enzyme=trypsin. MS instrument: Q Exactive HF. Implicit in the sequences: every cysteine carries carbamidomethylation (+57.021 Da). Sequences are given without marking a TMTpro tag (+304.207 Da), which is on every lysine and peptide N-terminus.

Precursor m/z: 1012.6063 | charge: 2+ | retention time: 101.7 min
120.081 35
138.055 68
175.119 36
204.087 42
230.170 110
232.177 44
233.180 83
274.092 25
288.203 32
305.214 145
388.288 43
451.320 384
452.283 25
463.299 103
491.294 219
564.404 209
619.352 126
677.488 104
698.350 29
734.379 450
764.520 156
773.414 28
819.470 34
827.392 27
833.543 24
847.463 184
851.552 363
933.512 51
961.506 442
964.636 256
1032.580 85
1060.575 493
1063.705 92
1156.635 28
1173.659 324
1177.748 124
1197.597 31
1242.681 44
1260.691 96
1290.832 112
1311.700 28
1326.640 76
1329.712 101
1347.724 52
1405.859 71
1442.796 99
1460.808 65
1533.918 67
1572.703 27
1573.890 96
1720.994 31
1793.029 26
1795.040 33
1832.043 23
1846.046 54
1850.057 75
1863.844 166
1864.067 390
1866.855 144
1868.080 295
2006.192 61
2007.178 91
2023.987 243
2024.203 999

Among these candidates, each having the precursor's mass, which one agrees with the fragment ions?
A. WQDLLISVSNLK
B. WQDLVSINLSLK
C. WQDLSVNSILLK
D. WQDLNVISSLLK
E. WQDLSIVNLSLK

Option D. How many b and y ions does each candidate match? 12 for A, 14 for B, 14 for C, 22 for D and 14 for E.

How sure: secure
Labelled peaks:
mz,ion
305.214,tag ion
451.320,y1
463.299,a1
491.294,b1
564.404,y2
619.352,b2
677.488,y3
734.379,b3
764.520,y4
819.470,a4
833.543,y5-H2O
847.463,b4
851.552,y5
933.512,a5
961.506,b5
964.636,y6
1032.580,a6
1060.575,b6
1063.705,y7
1156.635,b7-NH3
1173.659,b7
1177.748,y8
1242.681,b8-H2O
1260.691,b8
1290.832,y9
1329.712,b9-H2O
1347.724,b9
1405.859,y10
1442.796,b10-H2O
1460.808,b10
1533.918,y11
1573.890,b11
2024.203,precursor